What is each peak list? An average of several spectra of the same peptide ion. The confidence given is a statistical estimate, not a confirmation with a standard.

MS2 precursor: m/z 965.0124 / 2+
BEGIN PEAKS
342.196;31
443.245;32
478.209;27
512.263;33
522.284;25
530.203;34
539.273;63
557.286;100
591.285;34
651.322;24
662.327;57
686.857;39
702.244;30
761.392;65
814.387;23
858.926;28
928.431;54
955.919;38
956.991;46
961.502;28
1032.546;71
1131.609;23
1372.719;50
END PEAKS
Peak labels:
- y4, 478.21
- y5, 591.29
- y6, 662.33
- y7, 761.39
- y9, 961.50
- y10, 1032.55
- y11, 1131.61
- y14, 1372.72
- y14++, 686.86
- y17++, 858.93
- b3, 342.20
- b4, 443.25
- b5, 557.29
- b5-H2O, 539.27
Plausible peptides: {"IVETNPGSVATVVALEDSK": "99%"}
PTMs: none
Formula: C83H141N21O31
Monoisotopic mass: 1928.0102 Da
Intensity explained: 68%
Bond coverage: 11 of 18
Residues whose order the peaks leave open: I1-V2, P6-S8, T11-V12, E16-K19

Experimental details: The sample is from Zea mays. MS/MS fragmentation: CID.